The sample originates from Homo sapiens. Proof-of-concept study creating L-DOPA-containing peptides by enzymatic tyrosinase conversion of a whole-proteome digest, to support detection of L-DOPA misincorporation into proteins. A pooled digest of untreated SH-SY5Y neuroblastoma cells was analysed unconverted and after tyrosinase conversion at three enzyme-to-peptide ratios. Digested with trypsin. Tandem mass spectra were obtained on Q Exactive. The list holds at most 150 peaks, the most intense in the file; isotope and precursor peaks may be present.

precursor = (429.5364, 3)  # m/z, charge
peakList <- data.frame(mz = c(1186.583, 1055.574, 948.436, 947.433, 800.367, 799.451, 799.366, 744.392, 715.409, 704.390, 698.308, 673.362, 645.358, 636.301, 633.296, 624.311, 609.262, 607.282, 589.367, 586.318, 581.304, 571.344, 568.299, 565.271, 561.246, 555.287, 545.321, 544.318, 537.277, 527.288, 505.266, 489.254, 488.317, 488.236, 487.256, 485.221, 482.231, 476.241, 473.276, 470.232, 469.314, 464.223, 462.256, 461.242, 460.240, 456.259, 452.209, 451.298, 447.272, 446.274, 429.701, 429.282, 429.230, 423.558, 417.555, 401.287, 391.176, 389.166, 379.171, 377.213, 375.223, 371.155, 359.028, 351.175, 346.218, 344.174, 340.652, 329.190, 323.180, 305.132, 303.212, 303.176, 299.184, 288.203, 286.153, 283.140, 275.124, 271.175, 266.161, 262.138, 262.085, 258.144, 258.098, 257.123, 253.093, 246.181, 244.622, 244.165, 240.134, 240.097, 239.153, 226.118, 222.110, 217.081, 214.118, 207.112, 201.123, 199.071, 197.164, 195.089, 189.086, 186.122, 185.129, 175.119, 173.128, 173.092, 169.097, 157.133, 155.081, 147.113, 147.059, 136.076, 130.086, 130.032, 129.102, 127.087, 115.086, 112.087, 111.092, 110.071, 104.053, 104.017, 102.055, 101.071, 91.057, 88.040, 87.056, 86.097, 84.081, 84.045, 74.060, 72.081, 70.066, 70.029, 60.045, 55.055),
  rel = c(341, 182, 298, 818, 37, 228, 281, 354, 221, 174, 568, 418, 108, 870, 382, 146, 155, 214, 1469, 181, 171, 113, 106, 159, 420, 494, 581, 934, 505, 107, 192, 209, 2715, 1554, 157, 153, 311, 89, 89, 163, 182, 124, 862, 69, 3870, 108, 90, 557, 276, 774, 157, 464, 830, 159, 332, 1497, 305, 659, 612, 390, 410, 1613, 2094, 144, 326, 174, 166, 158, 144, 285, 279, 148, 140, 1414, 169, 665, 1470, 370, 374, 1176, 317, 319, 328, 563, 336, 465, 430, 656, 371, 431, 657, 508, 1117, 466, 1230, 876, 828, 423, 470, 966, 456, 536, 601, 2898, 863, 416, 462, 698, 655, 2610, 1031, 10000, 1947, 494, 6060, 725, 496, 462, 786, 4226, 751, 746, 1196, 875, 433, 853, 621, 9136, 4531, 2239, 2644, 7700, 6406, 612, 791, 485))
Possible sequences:
* HHNVYC(+71.04)SLDK (0.99)
Formula: C55H83N17O17S; Intensity explained: 54%; Source protein: Retrotransposon-like protein 1 (RTL1, A6NKG5); Taxon: Homo sapiens; Order taken from the database: none
Peaks accounted for:
  60.045 S immonium
  72.081 V immonium
  74.060 y1^2+
  84.081 K-NH3 immonium
  86.097 L/I immonium
  87.056 N immonium
  88.040 D immonium
  110.071 H immonium
  129.102 y1-H2O
  130.086 y1-NH3
  136.076 Y immonium
  147.113 y1
  173.128 int SL-CO
  186.122 int NV-CO
  195.089 b3^2+
  201.123 int SL
  214.118 int NV
  244.622 b4^2+
  262.085 int C(+71.04)S
  262.138 y2
  275.124 b2
  351.175 int HNV
  371.155 b3-H2O
  375.223 y3
  389.166 b3
  391.176 y6-H2O^2+
  460.240 a4
  461.242 a4 isotope
  462.256 y4
  470.232 b4-H2O
  488.236 b4
  633.296 b5-H2O
  636.301 y5
  799.366 y6
  800.367 y6 isotope
Probably mixed in: HKSETDTSLIR, 3+, precursor 429.56. Ions: y1 175.119, b2 266.161, y2 288.203, y3 401.287, y4 488.317, y5 589.367, b6 698.308, y6 704.390